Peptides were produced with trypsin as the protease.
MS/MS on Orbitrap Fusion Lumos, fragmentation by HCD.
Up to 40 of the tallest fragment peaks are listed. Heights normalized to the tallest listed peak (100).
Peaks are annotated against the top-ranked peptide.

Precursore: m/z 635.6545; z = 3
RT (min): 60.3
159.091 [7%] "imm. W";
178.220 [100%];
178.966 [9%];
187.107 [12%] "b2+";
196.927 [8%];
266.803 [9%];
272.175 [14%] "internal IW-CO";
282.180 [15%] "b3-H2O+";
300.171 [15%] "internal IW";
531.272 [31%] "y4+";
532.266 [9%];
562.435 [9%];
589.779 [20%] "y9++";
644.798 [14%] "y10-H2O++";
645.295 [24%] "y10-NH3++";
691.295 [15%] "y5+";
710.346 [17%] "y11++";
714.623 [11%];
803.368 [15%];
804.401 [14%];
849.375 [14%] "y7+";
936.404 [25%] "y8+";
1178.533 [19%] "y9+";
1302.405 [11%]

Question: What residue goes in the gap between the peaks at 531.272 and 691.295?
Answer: Subtraction gives 160.023, which matches the residue mass of cysteine (C) with carbamidomethylation (160.031).

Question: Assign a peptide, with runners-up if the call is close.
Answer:
1) VSIWLQK(gg)SGTC(cam)PVC(cam)R, probability 99%